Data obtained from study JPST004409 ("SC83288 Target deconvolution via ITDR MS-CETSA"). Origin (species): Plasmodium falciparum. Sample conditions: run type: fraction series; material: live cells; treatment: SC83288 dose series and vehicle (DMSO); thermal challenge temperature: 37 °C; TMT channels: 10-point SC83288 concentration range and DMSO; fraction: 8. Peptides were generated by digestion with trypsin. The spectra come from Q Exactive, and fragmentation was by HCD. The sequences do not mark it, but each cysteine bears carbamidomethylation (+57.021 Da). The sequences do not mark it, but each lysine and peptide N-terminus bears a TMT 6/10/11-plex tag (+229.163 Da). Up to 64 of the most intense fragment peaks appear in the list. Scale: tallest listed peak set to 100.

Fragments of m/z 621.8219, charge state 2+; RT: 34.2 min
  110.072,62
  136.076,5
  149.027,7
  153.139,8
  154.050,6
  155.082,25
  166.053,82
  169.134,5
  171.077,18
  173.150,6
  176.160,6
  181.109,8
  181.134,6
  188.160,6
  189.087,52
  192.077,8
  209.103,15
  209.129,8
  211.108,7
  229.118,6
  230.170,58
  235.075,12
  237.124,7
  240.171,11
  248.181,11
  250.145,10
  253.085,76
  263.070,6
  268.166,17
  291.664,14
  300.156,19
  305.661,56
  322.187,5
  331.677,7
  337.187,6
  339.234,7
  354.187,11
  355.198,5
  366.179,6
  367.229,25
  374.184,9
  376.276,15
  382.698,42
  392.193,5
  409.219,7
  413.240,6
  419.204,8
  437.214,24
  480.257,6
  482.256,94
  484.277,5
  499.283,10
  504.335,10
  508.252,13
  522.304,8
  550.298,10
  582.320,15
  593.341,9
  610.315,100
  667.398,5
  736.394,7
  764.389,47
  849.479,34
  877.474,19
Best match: HDQPGLLSM(ox)
Assignment confidence: 0.99
Modified residues: oxidation on M9
Formula: C50[13C]4H88N13[15N]O17S
Calculated monoisotopic mass: 1241.6277 Da
Precursor error: +1.2 ppm
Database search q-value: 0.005
From protein: Peptidyl-prolyl cis-trans isomerase (Q25756)
Measured neutral mass: 1241.629 Da
Order taken from the database: none
Annotated peaks:
  110.072,62 (imm H)
  136.076,5 (unassigned)
  149.027,7 (unassigned)
  153.139,8 (unassigned)
  154.050,6 (unassigned)
  155.082,25 (PG internal)
  166.053,82 (y1)
  169.134,5 (unassigned)
  171.077,18 (unassigned)
  173.150,6 (unassigned)
  176.160,6 (unassigned)
  181.109,8 (unassigned)
  181.134,6 (unassigned)
  188.160,6 (unassigned)
  189.087,52 (y2-CH4SO)
  192.077,8 (unassigned)
  209.103,15 (unassigned)
  209.129,8 (unassigned)
  211.108,7 (unassigned)
  229.118,6 (unassigned)
  230.170,58 (cleaved tag)
  235.075,12 (y2-H2O)
  237.124,7 (unassigned)
  240.171,11 (unassigned)
  248.181,11 (unassigned)
  250.145,10 (unassigned)
  253.085,76 (y2)
  263.070,6 (unassigned)
  268.166,17 (PGL internal)
  291.664,14 (unassigned)
  300.156,19 (unassigned)
  305.661,56 (unassigned)
  322.187,5 (unassigned)
  331.677,7 (unassigned)
  337.187,6 (unassigned)
  339.234,7 (a1)
  354.187,11 (b4^2+)
  355.198,5 (unassigned)
  366.179,6 (unassigned)
  367.229,25 (b1)
  374.184,9 (b5-NH3^2+)
  376.276,15 (unassigned)
  382.698,42 (b5^2+)
  392.193,5 (unassigned)
  409.219,7 (unassigned)
  413.240,6 (unassigned)
  419.204,8 (unassigned)
  437.214,24 (unassigned)
  480.257,6 (unassigned)
  482.256,94 (b2)
  484.277,5 (unassigned)
  499.283,10 (unassigned)
  504.335,10 (unassigned)
  508.252,13 (unassigned)
  522.304,8 (unassigned)
  550.298,10 (unassigned)
  582.320,15 (a3)
  593.341,9 (unassigned)
  610.315,100 (b3)
  667.398,5 (unassigned)
  736.394,7 (a5)
  764.389,47 (b5)
  849.479,34 (a6)
  877.474,19 (b6)